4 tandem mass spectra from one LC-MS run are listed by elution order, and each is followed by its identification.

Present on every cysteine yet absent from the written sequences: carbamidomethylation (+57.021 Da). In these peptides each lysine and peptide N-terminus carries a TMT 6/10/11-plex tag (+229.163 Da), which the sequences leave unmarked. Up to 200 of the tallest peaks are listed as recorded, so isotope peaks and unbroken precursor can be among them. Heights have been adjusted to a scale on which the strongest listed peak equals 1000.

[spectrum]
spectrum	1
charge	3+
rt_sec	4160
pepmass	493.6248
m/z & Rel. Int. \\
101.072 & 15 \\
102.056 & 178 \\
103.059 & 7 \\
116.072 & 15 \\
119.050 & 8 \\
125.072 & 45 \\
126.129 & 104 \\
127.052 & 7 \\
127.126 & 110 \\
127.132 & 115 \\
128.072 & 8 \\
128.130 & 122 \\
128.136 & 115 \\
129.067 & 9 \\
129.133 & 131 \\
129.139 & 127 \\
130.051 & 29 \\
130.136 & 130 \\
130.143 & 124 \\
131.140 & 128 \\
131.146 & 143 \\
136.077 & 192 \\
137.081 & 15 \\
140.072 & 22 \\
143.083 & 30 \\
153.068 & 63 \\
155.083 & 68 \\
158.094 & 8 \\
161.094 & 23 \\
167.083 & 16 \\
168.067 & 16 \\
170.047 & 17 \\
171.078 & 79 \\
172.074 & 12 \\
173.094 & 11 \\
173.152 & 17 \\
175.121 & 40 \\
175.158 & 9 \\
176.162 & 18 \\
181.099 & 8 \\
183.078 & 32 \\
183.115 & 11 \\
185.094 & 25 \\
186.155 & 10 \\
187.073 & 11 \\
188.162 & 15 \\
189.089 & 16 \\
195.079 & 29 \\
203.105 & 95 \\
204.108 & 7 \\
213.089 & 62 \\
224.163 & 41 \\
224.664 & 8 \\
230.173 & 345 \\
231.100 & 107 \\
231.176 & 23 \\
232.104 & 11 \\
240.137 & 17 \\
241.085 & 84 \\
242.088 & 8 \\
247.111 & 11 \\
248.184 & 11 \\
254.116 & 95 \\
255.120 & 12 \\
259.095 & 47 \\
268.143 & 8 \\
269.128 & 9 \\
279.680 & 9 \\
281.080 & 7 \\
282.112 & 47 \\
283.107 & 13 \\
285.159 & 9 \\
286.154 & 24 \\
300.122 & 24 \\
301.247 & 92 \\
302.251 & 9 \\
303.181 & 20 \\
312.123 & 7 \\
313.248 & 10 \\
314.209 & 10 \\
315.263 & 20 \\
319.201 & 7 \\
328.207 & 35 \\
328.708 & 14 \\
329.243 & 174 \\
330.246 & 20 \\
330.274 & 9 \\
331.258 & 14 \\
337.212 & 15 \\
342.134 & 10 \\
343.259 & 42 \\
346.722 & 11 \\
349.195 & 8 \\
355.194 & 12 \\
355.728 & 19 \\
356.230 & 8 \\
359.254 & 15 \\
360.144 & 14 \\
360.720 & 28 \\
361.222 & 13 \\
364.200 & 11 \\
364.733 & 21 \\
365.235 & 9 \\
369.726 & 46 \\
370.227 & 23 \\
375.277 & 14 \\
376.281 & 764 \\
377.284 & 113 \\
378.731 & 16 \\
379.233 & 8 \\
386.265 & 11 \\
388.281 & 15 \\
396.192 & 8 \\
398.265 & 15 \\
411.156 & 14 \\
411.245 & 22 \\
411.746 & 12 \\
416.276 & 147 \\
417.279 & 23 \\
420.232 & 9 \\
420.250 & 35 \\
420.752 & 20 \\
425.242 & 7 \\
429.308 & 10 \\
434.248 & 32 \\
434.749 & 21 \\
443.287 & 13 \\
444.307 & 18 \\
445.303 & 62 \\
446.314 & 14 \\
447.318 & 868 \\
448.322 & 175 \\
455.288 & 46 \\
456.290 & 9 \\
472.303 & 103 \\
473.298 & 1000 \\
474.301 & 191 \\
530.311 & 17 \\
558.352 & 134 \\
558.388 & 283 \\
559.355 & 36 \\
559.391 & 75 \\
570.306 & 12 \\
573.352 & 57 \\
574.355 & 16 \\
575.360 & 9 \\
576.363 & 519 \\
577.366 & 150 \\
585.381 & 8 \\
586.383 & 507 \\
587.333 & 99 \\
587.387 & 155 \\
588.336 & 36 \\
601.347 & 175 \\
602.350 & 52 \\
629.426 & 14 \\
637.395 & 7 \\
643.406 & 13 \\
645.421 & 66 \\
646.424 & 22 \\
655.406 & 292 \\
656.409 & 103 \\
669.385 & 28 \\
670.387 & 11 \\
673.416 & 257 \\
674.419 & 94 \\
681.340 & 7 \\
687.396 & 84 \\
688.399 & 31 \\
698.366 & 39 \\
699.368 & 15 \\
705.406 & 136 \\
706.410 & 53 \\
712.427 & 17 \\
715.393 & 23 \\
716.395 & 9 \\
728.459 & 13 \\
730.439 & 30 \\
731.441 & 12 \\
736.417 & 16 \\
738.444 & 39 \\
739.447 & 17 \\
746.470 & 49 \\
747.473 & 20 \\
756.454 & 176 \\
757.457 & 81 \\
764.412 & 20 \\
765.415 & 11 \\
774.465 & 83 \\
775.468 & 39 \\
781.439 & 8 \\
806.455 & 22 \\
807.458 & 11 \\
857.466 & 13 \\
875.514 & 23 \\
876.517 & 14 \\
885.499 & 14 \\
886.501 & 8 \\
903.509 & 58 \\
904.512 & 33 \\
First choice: VSGLSTEEAK (prob. 99%)
Intensity explained: 78%
Bond coverage: 9 of 9
Fragment ions:
mz,ion
102.056,immonium E
103.059,immonium E isotope
126.129,reporter ion
127.126,reporter ion
127.132,reporter ion
128.130,reporter ion
128.136,reporter ion
129.133,reporter ion
129.139,reporter ion
130.136,reporter ion
130.143,reporter ion
131.140,reporter ion
131.146,reporter ion
161.094,int ST-CO
171.078,int ST-H2O
189.089,int ST
203.105,int TE-CO
204.108,int TE-CO isotope
213.089,int TE-H2O
224.163,y2++
224.664,y2++ isotope
230.173,whole tag
231.100,int TE
231.176,whole tag isotope
232.104,int TE isotope
241.085,int EE-H2O
242.088,int EE-H2O isotope
259.095,int EE
279.680,y3-H2O++
301.247,a1
302.251,a1 isotope
329.243,b1
330.246,b1 isotope
342.134,int TEE-H2O
359.254,y1-NH3
360.144,int TEE
376.281,y1
377.284,y1 isotope
388.281,a2
398.265,b2-H2O
416.276,b2
417.279,b2 isotope
429.308,y2-H2O
445.303,a3
447.318,y2
448.322,y2 isotope
455.288,b3-H2O
456.290,b3-H2O isotope
473.298,b3
474.301,b3 isotope
558.352,y3-H2O
558.388,a4
559.355,y3-H2O isotope
559.391,a4 isotope
576.363,y3
577.366,y3 isotope
586.383,b4
587.387,b4 isotope
645.421,a5
646.424,a5 isotope
655.406,b5-H2O
656.409,b5-H2O isotope
673.416,b5
674.419,b5 isotope
687.396,y4-H2O
688.399,y4-H2O isotope
705.406,y4
706.410,y4 isotope
746.470,a6
747.473,a6 isotope
756.454,b6-H2O
757.457,b6-H2O isotope
774.465,b6
775.468,b6 isotope
806.455,y5
807.458,y5 isotope
875.514,a7
876.517,a7 isotope
885.499,b7-H2O
886.501,b7-H2O isotope
903.509,b7
904.512,b7 isotope

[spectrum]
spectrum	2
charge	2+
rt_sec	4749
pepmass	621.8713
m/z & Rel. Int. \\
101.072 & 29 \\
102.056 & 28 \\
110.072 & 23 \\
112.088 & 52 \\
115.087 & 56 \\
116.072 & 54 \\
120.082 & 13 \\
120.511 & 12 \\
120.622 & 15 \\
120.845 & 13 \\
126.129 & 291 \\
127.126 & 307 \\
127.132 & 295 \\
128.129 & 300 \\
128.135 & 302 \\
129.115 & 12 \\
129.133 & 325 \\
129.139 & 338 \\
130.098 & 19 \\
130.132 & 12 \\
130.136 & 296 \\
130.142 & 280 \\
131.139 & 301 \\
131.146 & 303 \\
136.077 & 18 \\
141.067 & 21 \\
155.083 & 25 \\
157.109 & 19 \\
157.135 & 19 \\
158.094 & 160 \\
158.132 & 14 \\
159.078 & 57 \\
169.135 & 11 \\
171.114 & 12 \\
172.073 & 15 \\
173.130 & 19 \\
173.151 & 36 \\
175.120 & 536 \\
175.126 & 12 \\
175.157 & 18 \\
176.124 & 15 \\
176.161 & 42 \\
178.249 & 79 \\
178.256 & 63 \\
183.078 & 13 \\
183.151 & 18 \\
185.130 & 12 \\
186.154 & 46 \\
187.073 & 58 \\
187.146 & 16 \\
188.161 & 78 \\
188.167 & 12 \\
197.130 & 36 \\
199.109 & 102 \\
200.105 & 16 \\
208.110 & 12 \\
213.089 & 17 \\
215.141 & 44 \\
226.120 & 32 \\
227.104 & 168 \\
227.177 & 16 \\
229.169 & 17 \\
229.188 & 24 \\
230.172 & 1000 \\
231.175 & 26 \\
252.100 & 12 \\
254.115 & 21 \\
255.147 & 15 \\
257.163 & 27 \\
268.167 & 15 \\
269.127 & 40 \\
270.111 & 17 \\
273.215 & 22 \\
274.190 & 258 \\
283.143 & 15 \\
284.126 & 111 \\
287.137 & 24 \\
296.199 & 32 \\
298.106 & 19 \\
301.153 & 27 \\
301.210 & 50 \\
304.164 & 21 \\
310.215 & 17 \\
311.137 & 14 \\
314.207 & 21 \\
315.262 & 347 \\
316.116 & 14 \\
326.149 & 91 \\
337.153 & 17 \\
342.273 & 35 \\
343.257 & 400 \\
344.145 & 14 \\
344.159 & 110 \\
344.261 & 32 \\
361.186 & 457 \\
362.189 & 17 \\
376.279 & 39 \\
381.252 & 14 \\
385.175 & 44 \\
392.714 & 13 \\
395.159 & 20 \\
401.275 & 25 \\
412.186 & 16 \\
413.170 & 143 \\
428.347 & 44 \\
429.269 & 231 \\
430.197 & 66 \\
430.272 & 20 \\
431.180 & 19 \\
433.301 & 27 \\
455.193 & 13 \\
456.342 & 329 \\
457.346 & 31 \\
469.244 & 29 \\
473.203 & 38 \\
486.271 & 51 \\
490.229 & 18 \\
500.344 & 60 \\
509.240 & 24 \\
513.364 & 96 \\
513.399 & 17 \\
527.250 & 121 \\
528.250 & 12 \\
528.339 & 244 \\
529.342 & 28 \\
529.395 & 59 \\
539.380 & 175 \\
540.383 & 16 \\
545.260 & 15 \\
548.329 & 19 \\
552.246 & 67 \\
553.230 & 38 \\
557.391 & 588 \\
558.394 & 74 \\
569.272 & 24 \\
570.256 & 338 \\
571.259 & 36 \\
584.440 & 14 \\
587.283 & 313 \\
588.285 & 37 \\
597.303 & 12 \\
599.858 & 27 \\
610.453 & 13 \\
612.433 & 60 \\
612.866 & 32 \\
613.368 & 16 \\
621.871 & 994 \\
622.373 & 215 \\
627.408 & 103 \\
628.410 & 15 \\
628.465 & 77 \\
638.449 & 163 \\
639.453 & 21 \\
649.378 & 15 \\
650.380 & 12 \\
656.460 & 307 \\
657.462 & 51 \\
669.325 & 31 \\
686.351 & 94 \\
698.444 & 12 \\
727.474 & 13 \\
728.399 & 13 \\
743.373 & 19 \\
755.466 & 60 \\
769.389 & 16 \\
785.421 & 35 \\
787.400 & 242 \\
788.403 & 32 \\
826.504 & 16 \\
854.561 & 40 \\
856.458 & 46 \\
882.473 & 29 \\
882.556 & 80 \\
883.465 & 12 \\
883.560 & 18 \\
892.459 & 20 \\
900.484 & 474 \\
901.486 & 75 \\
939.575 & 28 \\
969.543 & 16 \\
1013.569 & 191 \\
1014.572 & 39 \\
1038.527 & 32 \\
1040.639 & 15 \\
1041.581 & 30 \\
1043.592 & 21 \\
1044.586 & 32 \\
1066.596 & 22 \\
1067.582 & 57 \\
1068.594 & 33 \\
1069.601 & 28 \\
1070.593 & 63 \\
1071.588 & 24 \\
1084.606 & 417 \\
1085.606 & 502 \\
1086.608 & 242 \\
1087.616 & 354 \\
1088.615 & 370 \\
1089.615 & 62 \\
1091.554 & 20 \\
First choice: ILTVPEGER (prob. 99%)
Intensity explained: 67%
Bond coverage: 8 of 8
Fragment ions:
mz,ion
102.056,immonium E
112.088,immonium R-NH3
126.129,reporter ion
127.126,reporter ion
127.132,reporter ion
128.129,reporter ion
128.135,reporter ion
129.115,immonium R
129.133,reporter ion
129.139,reporter ion
130.132,reporter ion
130.136,reporter ion
130.142,reporter ion
131.139,reporter ion
131.146,reporter ion
157.109,y1-H2O
158.094,y1-NH3
159.078,int EG-CO
169.135,int VP-CO
175.120,y1
176.124,y1 isotope
187.073,int EG
187.146,int LT-CO
197.130,int VP
199.109,int PE-CO
215.141,int LT
227.104,int PE
230.172,whole tag
231.175,whole tag isotope
284.126,int PEG
287.137,y2-NH3
296.199,int LTV-H2O
298.106,int EGE-H2O
304.164,y2
314.207,int LTV
315.262,a1
316.116,int EGE
343.257,b1
344.159,y3-NH3
344.261,b1 isotope
361.186,y3
362.189,y3 isotope
413.170,int PEGE
428.347,a2
456.342,b2
457.346,b2 isotope
473.203,y4-NH3
490.229,y4
529.395,a3
539.380,b3-H2O
540.383,b3-H2O isotope
557.391,b3
558.394,b3 isotope
569.272,y5-H2O
570.256,y5-NH3
571.259,y5-NH3 isotope
587.283,y5
588.285,y5 isotope
612.866,parent-H2O++
613.368,parent-H2O++ isotope
621.871,parent++
622.373,parent++ isotope
628.465,a4
638.449,b4-H2O
639.453,b4-H2O isotope
656.460,b4
657.462,b4 isotope
669.325,y6-NH3
686.351,y6
769.389,y7-H2O
787.400,y7
788.403,y7 isotope
854.561,a6
882.473,y8-H2O
882.556,b6
883.465,y8-NH3
883.560,b6 isotope
900.484,y8
901.486,y8 isotope
939.575,b7

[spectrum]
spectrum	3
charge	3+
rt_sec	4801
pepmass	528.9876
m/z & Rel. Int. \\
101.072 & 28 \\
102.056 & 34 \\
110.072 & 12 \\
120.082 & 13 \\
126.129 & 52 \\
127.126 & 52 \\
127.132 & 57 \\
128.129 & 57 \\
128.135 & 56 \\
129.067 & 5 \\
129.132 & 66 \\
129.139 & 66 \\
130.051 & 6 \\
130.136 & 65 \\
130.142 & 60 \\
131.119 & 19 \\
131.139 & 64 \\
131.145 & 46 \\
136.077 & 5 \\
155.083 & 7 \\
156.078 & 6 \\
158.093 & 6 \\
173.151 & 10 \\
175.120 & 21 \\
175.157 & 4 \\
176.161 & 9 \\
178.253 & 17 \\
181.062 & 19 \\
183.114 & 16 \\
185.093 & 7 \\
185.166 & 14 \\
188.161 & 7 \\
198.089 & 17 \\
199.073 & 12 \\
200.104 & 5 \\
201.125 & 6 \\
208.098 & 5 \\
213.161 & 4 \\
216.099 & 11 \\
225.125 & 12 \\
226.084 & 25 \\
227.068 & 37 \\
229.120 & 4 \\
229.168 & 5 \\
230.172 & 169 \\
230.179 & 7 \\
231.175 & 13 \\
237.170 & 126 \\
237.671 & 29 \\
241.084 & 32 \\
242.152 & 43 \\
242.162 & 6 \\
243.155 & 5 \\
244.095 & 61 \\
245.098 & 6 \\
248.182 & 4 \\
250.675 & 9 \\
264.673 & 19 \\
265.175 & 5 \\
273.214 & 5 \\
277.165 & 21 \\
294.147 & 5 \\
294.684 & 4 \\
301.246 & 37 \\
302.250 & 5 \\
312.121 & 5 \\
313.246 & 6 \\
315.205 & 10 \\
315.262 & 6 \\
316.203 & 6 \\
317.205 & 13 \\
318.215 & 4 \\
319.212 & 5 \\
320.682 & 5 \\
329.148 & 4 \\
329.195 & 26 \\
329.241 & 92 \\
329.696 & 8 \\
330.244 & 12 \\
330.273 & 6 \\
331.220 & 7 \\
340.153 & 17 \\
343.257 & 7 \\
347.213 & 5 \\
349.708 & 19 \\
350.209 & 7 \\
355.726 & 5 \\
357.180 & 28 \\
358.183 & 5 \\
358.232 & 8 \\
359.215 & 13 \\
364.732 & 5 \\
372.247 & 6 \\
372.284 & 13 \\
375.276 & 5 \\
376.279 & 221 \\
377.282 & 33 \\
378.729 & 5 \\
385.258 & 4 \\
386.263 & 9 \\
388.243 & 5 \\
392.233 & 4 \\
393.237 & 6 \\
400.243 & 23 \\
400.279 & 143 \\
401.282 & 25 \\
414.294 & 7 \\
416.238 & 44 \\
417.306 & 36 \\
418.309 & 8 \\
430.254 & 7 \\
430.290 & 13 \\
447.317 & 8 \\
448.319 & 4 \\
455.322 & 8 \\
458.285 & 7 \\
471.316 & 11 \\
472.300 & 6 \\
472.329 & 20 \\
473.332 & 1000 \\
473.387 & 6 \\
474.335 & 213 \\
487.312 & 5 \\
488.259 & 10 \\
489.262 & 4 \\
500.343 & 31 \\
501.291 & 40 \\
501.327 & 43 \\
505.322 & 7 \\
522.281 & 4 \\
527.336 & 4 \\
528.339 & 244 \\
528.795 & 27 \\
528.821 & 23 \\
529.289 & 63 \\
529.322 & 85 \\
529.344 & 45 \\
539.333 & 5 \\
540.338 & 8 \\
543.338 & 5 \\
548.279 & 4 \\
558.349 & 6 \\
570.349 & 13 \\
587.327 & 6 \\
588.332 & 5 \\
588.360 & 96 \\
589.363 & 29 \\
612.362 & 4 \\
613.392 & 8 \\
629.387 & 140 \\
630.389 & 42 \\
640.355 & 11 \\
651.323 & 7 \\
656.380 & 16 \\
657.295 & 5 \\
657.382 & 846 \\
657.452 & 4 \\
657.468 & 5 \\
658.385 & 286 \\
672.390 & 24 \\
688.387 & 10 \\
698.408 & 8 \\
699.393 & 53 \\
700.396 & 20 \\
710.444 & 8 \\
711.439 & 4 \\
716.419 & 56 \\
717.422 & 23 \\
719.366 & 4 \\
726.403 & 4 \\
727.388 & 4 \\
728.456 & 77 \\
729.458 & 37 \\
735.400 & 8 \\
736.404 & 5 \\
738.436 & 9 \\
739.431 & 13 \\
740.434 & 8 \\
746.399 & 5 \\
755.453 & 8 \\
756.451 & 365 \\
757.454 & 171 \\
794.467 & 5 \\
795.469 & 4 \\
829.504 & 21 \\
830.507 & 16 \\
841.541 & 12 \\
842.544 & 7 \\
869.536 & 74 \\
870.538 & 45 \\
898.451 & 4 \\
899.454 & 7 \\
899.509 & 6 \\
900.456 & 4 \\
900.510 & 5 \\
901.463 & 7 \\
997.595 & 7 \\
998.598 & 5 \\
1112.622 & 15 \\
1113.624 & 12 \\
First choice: VAQEVLQDPK (prob. 99%)
Intensity explained: 77%
Bond coverage: 8 of 9
Fragment ions:
mz,ion
101.072,immonium Q
102.056,immonium E
126.129,reporter ion
127.126,reporter ion
127.132,reporter ion
128.129,reporter ion
128.135,reporter ion
129.132,reporter ion
129.139,reporter ion
130.136,reporter ion
130.142,reporter ion
131.139,reporter ion
131.145,reporter ion
185.166,int VL-CO
200.104,int AQ
201.125,int EV-CO
213.161,int VL
216.099,int QD-CO
229.120,int EV
230.172,whole tag
231.175,whole tag isotope
237.170,y2++
237.671,y2++ isotope
242.152,int LQ
243.155,int LQ isotope
244.095,int QD
245.098,int QD isotope
294.684,y3++
301.246,a1
302.250,a1 isotope
329.148,int AQE
329.241,b1
330.244,b1 isotope
349.708,y4-H2O++
350.209,y4-H2O++ isotope
357.180,int QEV
358.183,int QEV isotope
372.284,a2
376.279,y1
377.282,y1 isotope
400.279,b2
401.282,b2 isotope
455.322,y2-H2O
473.332,y2
474.335,y2 isotope
500.343,a3
570.349,y3-H2O
588.360,y3
589.363,y3 isotope
629.387,a4
630.389,a4 isotope
640.355,b4-NH3
657.382,b4
658.385,b4 isotope
698.408,y4-H2O
699.393,y4-NH3
700.396,y4-NH3 isotope
716.419,y4
717.422,y4 isotope
728.456,a5
729.458,a5 isotope
738.436,b5-H2O
739.431,b5-NH3
740.434,b5-NH3 isotope
756.451,b5
757.454,b5 isotope
829.504,y5
830.507,y5 isotope
841.541,a6
842.544,a6 isotope
869.536,b6
870.538,b6 isotope
997.595,b7
998.598,b7 isotope
1112.622,b8
1113.624,b8 isotope

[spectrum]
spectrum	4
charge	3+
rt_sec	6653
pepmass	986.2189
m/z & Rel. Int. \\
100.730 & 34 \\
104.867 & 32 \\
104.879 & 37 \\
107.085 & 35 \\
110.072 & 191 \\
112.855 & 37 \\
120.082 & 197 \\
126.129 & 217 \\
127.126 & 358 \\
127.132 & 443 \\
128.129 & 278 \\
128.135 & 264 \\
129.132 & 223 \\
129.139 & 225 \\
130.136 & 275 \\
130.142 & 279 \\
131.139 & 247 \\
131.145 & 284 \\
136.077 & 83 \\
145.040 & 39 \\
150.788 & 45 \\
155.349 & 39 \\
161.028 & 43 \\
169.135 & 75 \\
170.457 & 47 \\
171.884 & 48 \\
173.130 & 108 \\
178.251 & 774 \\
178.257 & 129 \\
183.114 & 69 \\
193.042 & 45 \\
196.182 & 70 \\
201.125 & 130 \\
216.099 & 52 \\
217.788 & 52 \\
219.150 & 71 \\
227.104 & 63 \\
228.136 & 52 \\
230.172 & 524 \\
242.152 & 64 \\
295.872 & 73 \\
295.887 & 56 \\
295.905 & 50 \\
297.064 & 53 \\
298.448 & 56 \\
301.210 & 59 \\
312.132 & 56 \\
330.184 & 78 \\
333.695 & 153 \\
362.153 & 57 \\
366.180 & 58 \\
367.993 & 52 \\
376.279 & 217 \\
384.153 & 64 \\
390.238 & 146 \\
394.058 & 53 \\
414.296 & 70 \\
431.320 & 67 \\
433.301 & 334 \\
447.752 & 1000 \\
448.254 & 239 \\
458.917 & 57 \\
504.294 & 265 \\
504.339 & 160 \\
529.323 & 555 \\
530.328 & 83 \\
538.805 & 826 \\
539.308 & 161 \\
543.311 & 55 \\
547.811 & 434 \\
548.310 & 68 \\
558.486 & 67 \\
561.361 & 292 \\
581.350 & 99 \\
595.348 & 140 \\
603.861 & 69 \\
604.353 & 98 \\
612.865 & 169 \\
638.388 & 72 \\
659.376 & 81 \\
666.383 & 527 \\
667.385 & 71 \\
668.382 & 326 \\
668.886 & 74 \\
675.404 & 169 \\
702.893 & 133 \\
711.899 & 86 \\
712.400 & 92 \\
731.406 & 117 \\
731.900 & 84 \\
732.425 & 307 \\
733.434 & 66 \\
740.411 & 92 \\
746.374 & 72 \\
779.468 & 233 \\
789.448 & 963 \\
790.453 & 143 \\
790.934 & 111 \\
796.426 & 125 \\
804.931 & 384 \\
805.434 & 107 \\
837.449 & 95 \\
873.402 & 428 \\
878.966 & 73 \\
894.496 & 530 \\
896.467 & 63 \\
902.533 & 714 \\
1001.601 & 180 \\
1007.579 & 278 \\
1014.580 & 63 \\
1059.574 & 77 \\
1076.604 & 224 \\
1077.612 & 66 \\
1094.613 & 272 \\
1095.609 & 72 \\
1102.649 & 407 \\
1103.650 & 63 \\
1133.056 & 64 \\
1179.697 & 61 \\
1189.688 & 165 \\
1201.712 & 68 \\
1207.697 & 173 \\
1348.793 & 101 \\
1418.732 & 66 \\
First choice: ALDHIDLSLQSGEFVTVIGGNGAGK (prob. 99%)
Intensity explained: 80%
Bond coverage: 24 of 24
Fragment ions:
mz,ion
110.072,immonium H
120.082,immonium F
126.129,reporter ion
127.126,reporter ion
127.132,reporter ion
128.129,reporter ion
128.135,reporter ion
129.132,reporter ion
129.139,reporter ion
130.136,reporter ion
130.142,reporter ion
131.139,reporter ion
131.145,reporter ion
173.130,int LS-CO
183.114,int LS-H2O
201.125,int LS
216.099,int QS
228.136,int IGG
230.172,whole tag
242.152,int LQ
301.210,b1
333.695,b4++
366.180,int LDH
376.279,y1
390.238,b5++
414.296,b2
433.301,y2
447.752,b6++
448.254,b6++ isotope
504.294,b7++
504.339,y3
529.323,b3
530.328,b3 isotope
538.805,b8-H2O++
539.308,b8-H2O++ isotope
543.311,y10-NH3++
547.811,b8++
548.310,b8++ isotope
561.361,y4
595.348,b9-H2O++
604.353,b9++
638.388,a4
659.376,b10-H2O++
666.383,b4
667.385,b4 isotope
668.382,b10++
668.886,b10++ isotope
675.404,y5
702.893,b11-H2O++
711.899,b11++
712.400,b11++ isotope
731.406,b12-H2O++
732.425,y6
733.434,y6 isotope
740.411,b12++
779.468,b5
789.448,y7
790.453,y7 isotope
804.931,b13++
805.434,b13++ isotope
894.496,b6
902.533,y8
1001.601,y9
1007.579,b7
1076.604,b8-H2O
1077.612,b8-H2O isotope
1094.613,b8
1095.609,b8 isotope
1102.649,y10
1103.650,y10 isotope
1179.697,a9
1189.688,b9-H2O
1201.712,y11
1207.697,b9
1348.793,y12

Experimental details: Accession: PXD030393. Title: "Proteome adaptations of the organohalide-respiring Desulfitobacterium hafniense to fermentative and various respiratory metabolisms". Organism of origin: Desulfitobacterium hafniense DCB-2. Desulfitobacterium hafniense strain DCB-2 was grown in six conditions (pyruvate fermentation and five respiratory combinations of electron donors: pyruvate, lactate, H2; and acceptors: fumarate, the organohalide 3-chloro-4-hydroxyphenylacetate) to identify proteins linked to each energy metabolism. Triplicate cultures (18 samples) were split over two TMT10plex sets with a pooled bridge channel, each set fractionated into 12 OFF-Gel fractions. Experimental condition: strain: DCB-2; material: cells; extract: OFF-Gel peptide fraction; fraction: 02. The proteins had been digested by trypsin. Instrument used: Orbitrap Fusion Lumos. Fragmentation used: HCD.